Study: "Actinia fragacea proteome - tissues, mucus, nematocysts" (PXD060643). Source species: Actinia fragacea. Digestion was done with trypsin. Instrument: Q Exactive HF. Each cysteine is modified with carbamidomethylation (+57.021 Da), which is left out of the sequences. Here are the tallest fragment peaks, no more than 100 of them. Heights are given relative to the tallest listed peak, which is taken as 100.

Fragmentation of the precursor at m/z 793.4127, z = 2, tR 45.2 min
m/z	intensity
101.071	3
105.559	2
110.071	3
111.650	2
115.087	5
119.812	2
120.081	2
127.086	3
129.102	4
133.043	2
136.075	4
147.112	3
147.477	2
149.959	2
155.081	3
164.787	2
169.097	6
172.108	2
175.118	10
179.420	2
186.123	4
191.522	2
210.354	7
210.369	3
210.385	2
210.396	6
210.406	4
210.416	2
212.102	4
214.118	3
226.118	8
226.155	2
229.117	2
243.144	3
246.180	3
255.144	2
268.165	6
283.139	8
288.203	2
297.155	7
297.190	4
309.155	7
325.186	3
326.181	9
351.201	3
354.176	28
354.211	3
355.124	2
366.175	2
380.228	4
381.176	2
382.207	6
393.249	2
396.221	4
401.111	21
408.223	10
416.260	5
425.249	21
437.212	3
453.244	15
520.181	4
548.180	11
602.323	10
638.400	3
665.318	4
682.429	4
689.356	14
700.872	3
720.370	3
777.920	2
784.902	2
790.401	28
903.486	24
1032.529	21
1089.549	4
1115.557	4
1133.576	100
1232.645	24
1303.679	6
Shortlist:
1. AGGPAVTELTSGEQLR (confidence 0.99)
Theoretical neutral mass: 1584.8107 Da; Share of listed intensity explained: 67%; Bond coverage: 12 of 15; From protein: Protein disulfide-isomerase TMX3-like (LOC116297846, A0A6P8I095); Residues the ladder does not order: A1-G3, G12-E13
Annotated peaks:
101.071,a2
127.086,internal-GP-CO
155.081,internal-GP
169.097,internal-PA
175.118,y1
212.102,internal-GGP
226.118,internal-GPA
255.144,a4
268.165,internal-PAV
283.139,b4
288.203,y2
325.186,internal-GPAV
326.181,a5
354.176,b5
416.260,y3
425.249,a6
453.244,b6
602.323,y5
665.318,b8-H2O
689.356,y6
700.872,y13++
720.370,y14-H2O++
784.902,prec-NH3++
790.401,y7
903.486,y8
1032.529,y9
1115.557,y10-H2O
1133.576,y10
1232.645,y11
1303.679,y12